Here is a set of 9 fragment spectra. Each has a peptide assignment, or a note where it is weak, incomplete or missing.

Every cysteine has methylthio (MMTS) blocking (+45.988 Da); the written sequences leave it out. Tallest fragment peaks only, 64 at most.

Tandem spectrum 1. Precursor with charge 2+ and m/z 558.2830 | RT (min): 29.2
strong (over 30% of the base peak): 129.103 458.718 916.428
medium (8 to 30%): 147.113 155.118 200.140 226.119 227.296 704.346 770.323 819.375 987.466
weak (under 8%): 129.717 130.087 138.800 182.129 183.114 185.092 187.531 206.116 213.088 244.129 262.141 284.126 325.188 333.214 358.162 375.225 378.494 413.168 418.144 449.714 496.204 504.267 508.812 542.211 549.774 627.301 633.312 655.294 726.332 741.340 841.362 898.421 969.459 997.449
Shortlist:
  KAEEPGDLEK	0.50
  another sequence or form	0.50
Ion assignments:
- 129.103: y1-H2O
- 130.087: y1-NH3
- 147.113: y1
- 182.129: b2-H2O
- 183.114: b2-NH3
- 200.140: b2
- 284.126: internal EPG
- 358.162: internal DLE
- 413.168: internal EEPG
- 449.714: y8-H2O^2+
- 458.718: y8^2+
- 504.267: y4
- 549.774: parent-NH3^2+
- 898.421: y8-H2O
- 916.428: y8
- 969.459: b9
- 987.466: y9

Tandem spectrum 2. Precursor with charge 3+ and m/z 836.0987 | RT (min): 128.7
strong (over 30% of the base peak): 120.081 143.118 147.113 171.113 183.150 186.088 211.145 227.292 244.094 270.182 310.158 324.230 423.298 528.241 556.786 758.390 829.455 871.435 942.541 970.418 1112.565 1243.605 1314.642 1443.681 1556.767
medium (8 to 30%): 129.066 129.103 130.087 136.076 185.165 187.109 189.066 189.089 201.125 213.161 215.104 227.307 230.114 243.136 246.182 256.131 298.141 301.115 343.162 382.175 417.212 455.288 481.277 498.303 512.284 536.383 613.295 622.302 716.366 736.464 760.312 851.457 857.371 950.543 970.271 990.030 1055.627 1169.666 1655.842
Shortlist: no confident match

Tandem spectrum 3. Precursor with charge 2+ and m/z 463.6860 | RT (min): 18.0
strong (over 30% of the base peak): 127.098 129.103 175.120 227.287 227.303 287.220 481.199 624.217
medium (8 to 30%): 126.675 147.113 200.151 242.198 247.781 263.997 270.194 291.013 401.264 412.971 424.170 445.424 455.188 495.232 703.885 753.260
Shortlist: unidentified

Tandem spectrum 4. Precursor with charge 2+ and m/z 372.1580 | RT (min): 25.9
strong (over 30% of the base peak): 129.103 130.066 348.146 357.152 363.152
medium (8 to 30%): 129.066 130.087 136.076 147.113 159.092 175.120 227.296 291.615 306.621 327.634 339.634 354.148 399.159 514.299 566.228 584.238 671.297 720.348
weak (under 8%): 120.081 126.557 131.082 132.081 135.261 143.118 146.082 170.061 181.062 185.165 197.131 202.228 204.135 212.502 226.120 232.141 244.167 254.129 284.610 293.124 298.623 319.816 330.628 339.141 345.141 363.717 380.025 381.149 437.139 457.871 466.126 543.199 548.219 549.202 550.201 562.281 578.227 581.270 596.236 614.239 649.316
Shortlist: not identified

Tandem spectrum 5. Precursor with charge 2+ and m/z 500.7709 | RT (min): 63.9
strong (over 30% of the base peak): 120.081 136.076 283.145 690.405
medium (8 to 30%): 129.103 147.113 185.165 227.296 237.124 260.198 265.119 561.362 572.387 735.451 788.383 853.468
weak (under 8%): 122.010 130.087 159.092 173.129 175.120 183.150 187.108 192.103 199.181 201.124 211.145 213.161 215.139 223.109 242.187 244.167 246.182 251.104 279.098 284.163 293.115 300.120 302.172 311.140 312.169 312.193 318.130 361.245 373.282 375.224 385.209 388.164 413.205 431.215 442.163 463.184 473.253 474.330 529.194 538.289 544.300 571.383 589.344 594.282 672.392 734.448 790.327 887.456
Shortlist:
  FYESTLLK	0.98
Chemical formula: C48H73N9O14
Ion assignments:
- 120.081: F immonium
- 129.103: y1-H2O
- 130.087: y1-NH3
- 136.076: Y immonium
- 147.113: y1
- 215.139: internal TL
- 242.187: y2-H2O
- 260.198: y2
- 265.119: internal YE-CO
- 283.145: a2
- 284.163: internal STL-H2O
- 293.115: internal YE
- 300.120: internal EST-H2O
- 302.172: internal STL
- 311.140: b2
- 318.130: internal EST
- 373.282: y3
- 431.215: internal ESTL
- 474.330: y4
- 561.362: y5
- 672.392: y6-H2O
- 690.405: y6
- 853.468: y7

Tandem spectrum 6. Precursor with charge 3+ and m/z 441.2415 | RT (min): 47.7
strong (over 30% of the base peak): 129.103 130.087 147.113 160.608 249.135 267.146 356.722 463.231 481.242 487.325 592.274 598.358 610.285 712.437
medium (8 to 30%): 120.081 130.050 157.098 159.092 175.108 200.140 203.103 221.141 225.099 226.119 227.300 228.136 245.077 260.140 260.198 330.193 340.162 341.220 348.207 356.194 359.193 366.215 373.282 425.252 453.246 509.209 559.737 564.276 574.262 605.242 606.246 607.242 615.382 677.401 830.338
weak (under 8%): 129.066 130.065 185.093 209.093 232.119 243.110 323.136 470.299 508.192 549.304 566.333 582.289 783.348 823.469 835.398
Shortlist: not identified

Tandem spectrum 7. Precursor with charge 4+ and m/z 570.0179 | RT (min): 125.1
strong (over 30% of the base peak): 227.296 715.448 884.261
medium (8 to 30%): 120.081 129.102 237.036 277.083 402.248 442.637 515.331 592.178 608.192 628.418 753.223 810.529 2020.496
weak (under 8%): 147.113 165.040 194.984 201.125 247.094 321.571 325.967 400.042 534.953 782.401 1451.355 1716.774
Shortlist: no confident match

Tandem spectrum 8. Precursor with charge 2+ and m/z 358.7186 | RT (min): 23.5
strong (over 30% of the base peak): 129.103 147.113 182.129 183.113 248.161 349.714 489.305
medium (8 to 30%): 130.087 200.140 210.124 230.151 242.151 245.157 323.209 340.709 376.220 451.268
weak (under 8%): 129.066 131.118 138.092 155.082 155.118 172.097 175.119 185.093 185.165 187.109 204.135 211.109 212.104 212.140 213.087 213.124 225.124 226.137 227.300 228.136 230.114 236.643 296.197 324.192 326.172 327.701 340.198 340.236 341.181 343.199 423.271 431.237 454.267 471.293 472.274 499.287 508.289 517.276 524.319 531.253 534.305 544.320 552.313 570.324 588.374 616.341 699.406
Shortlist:
  QVLASAK	0.80
  another sequence or form	0.20
Ion assignments:
- 129.103: y1-H2O
- 130.087: y1-NH3
- 147.113: y1
- 200.140: a2
- 210.124: b2-H2O
- 211.109: b2-NH3
- 212.104: internal ASA-H2O
- 228.136: b2
- 230.114: internal ASA
- 236.643: y5-NH3^2+
- 245.157: y5^2+
- 323.209: b3-H2O
- 324.192: b3-NH3
- 343.199: internal LASA
- 349.714: parent-H2O^2+
- 376.220: y4
- 471.293: y5-H2O
- 472.274: y5-NH3
- 489.305: y5
- 499.287: b5
- 552.313: b6-H2O
- 570.324: b6
- 588.374: y6

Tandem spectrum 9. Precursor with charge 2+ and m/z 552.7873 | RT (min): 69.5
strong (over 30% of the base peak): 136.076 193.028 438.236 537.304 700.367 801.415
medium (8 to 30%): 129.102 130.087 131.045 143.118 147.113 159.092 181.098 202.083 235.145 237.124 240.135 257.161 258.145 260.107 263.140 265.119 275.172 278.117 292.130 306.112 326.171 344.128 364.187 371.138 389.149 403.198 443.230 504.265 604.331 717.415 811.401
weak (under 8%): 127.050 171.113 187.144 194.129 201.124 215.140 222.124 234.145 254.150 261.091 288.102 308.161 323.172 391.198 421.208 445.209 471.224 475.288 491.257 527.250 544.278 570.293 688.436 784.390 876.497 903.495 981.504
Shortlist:
  SNWLELQSK	0.90
Chemical formula: C49H77N13O16
Ion assignments:
- 129.102: y1-H2O
- 130.087: y1-NH3
- 147.113: y1
- 159.092: W immonium
- 202.083: b2
- 234.145: y2
- 371.138: b3-NH3
- 475.288: y4
- 544.278: parent-NH3^2+
- 604.331: y5
- 717.415: y6
- 903.495: y7

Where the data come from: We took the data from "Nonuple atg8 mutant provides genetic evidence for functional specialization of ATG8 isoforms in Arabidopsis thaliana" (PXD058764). Biological source: Arabidopsis thaliana. Conditions of this sample: strain: Col-0; material: seedlings, 7-day-old; extract: streptavidin pull-down of biotinylated proteins, on-bead trypsin digest. Peptides were generated by digestion with trypsin. Run on Orbitrap Exploris 480, fragmented with HCD.